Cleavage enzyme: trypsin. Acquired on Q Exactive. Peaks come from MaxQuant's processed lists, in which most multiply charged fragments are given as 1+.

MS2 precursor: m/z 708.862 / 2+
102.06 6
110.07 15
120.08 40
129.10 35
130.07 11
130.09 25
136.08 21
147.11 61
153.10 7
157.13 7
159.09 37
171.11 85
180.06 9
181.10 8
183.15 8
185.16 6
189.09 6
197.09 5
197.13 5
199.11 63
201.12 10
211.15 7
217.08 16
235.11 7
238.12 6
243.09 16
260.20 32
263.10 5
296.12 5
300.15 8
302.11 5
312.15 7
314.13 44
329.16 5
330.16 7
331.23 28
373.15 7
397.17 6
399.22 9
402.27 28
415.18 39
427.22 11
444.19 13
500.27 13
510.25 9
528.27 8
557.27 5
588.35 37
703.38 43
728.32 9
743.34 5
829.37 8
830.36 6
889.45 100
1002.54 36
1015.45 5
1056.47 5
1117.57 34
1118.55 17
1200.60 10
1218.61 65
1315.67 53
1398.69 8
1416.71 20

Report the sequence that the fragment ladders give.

Precursor at m/z 708.862 and 2+, hence neutral mass 1415.709 Da.

Start at 19.018 (water plus a proton) and follow the y series from the C-terminus:
y1 147.11: +128.09 = K
y2 260.20: +113.09 = L/I
y3 331.23: +71.03 = A
y4 402.27: +71.04 = A
y5 588.35: +186.08 = W
y6 703.38: +115.03 = D
y7 889.45: +186.07 = W
y8 1002.54: +113.09 = L/I
y9 1117.57: +115.03 = D
y10 1218.61: +101.04 = T
y11 1315.67: +97.06 = P
Spacing between the final y ion and MH+: 101.05 = T

Take a proton (1.007) as the start and read the b series from the N-terminus:
b2 199.11: +198.10 = possibly P + T (order not shown)
b3 300.15: +101.04 = T
b4 415.18: +115.03 = D
b5 528.27: +113.09 = L/I
b7 829.37: +301.10 = possibly D + W (order not shown)
b8 1015.45: +186.08 = W

The matching peptide is TPTDLWDWAALK; 1415.709 Da is its calculated mass. The steps do not tell L from I, so the letters chosen there are not shown by the ladders.

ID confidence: 0.99
Interpreted peaks:
147.11 → y1
260.20 → y2
331.23 → y3
402.27 → y4
588.35 → y5
703.38 → y6
889.45 → y7
1002.54 → y8
1117.57 → y9
1218.61 → y10
1315.67 → y11
199.11 → b2
300.15 → b3
415.18 → b4
528.27 → b5
829.37 → b7
1015.45 → b8
129.10 → y1-H2O
130.09 → y1-NH3
1200.60 → y10-H2O
181.10 → b2-H2O
397.17 → b4-H2O
510.25 → b5-H2O
171.11 → a2
500.27 → a5
1416.71 → prec
189.09 → int TD-CO
217.08 → int TD
296.12 → int PTD-H2O
302.11 → int WD
312.15 → int TDL-H2O
314.13 → int PTD
329.16 → int WAA
330.16 → int TDL
373.15 → int DWA
427.22 → int PTDL
444.19 → int DWAA
728.32 → int PTDLWD
159.09 → imm(W)